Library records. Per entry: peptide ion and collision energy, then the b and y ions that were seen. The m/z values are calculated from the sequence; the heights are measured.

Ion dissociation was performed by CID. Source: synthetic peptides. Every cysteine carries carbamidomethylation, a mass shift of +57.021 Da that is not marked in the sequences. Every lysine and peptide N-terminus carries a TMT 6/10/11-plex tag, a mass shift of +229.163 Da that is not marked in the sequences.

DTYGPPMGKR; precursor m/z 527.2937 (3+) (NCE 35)
175.119	80 y1
266.692	10 y2^2
295.203	20 y3^2
345.197	240 b1
360.723	20 y4^2
409.249	60 y5^2
446.245	130 b2
457.776	150 y6^2
486.287	220 y7^2
532.377	20 y2
567.818	220 y8^2
589.398	40 y3
609.308	150 b3
618.342	999 y9^2
666.330	929 b4
703.381	589 b9^2
720.439	30 y4
763.382	30 b5
817.492	60 y5
914.544	30 y6
971.566	40 y7
991.476	20 b7
1048.497	10 b8

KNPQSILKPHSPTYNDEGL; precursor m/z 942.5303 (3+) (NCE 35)
463.795	20 b4^2
507.311	40 b5^2
563.853	50 b6^2
587.428	40 b1
620.395	40 b7^2
701.471	50 b2
710.299	10 y6
793.904	20 y12^2
798.524	80 b3
799.024	999 b8^2
811.347	10 y7
847.550	20 b9^2
850.446	20 y13^2
906.988	20 y14^2
908.400	90 y8
916.080	210 b10^2
926.582	20 b4
950.504	40 y15^2
959.596	110 b11^2
995.432	50 y9
1013.614	20 b5
1058.646	20 b13^2
1063.060	30 y17^2
1126.698	30 b6
1132.491	20 y10
1140.178	20 b14^2
1229.543	180 y11
1239.782	30 b7
1586.801	10 y12

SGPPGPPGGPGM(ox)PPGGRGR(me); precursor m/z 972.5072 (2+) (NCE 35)
317.202	80 b1
374.224	170 b2
402.257	20 y3
457.735	20 y9^2
459.279	10 y4
471.276	90 b3
506.261	10 y10^2
516.300	40 y5
534.772	10 y11^2
568.329	10 b4
611.809	190 y13^2
613.353	80 y6
625.351	559 b5
660.336	20 y14^2
710.406	999 y7
722.403	90 b6
737.373	70 y16^2
785.899	599 y17^2
814.410	170 y18^2
819.456	90 b7
849.933	180 b17^2
857.441	250 y8
876.478	310 b8
878.444	250 b18^2
914.463	220 y9
933.499	709 b9
1011.515	120 y10
1030.552	40 b10
1068.537	110 y11
1087.573	370 b11
1125.558	100 y12
1222.611	50 y13
1234.609	859 b12
1319.664	140 y14
1376.685	40 y15
1485.736	90 b15
1570.791	20 y17
1627.812	40 y18
1698.858	40 b17
1755.880	90 b18

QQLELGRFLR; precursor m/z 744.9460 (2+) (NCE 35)
288.203	40 y2
358.229	170 b1
381.243	20 y6^2
435.271	120 y3
486.287	180 b2
527.814	120 b7^2
566.335	40 y9^2
591.373	30 y4
599.371	150 b3
601.348	220 b8^2
648.394	100 y5
657.890	260 b9^2
728.414	999 b4
761.478	490 y6
841.498	140 b5
890.521	90 y7
898.520	90 b6
1003.605	100 y8
1054.621	130 b7
1131.663	80 y9
1201.689	60 b8
1314.773	500 b9

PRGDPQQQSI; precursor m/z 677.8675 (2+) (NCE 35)
219.134	10 y2
327.223	10 b1
440.746	40 b6^2
475.251	20 y4
483.324	60 b2
504.775	110 b7^2
568.804	430 b8^2
603.310	110 y5
612.320	310 b9^2
655.372	999 b4
700.362	450 y6
880.484	90 b6
1008.542	110 b7
1136.601	30 b8

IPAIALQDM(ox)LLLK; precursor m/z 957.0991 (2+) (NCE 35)
343.254	549 b1
376.276	350 y1
440.307	30 b2
489.360	250 y2
511.344	140 b3
602.444	150 y3
624.428	220 b4
695.465	270 b5
701.931	30 y10^2
715.528	90 y4
737.449	10 y11^2
785.976	440 y12^2
808.549	210 b6
862.563	340 y5
936.608	100 b7
977.590	130 y6
1051.635	380 b8
1105.649	180 y7
1198.670	30 b9
1218.733	180 y8
1289.770	300 y9
1311.754	50 b10
1402.854	50 y10
1424.839	160 b11
1473.891	70 y11
1537.922	140 b12
1570.944	999 y12

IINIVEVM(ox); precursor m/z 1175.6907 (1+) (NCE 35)
343.254	20 b1
456.338	60 b2
570.381	180 b3
683.465	290 b4
782.534	360 b5
833.444	10 y7
911.576	739 b6
1010.645	999 b7

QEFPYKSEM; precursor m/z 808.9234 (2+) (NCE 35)
358.229	260 b1
487.271	639 b2
492.257	20 y6^2
565.791	10 y7^2
626.361	450 b6^2
634.340	519 b3
669.877	230 b7^2
723.391	150 y4
731.393	90 b4
734.398	689 b8^2
886.454	70 y5
894.456	100 b5
983.507	999 y6
1130.575	579 y7
1259.618	280 y8

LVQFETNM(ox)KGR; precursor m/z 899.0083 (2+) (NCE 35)
343.254	125 b1
442.323	166 b2
570.381	208 b3
589.398	125 y3
678.351	83 y9^2
717.450	187 b4
727.885	166 y10^2
736.434	42 y4
783.442	146 b9^2
811.952	104 b10^2
846.492	999 b5
850.477	208 y5
947.540	42 b6
951.524	166 y6
1061.583	62 b7
1080.567	104 y7
1227.635	187 y8
1355.694	125 y9
1454.762	270 y10
1565.876	42 b9
1622.898	62 b10

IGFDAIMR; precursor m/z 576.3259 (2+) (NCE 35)
175.119	70 y1
306.159	20 y2
343.254	100 b1
400.276	40 b2
419.243	10 y3
490.281	999 y4
547.344	50 b3
605.308	30 y5
662.371	949 b4
733.408	230 b5
752.376	30 y6
809.397	270 y7
846.492	300 b6
977.533	160 b7

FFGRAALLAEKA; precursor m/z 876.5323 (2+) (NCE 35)
377.239	110 b1
447.313	340 y2
472.803	10 y7^2
496.798	10 b7^2
524.307	80 b2
553.340	40 b8^2
576.355	160 y3
581.328	30 b3
586.372	30 y9^2
588.858	50 b9^2
614.882	70 y10^2
647.393	230 y4
653.379	120 b10^2
688.417	170 y11^2
737.430	310 b4
760.477	270 y5
808.467	90 b5
832.008	999 b11^2
944.598	140 y7
992.588	110 b7
1015.635	390 y8
1105.672	140 b8
1171.736	10 y9
1176.709	170 b9
1228.757	50 y10
1305.752	420 b10
1375.826	80 y11

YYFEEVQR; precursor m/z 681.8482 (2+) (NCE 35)
303.178	20 y2
393.234	320 b1
402.246	440 y3
531.289	529 y4
556.297	280 b2
660.331	220 y5
703.365	240 b3
807.400	320 y6
832.408	729 b4
961.450	999 b5
970.463	599 y7
1060.519	460 b6
1188.578	280 b7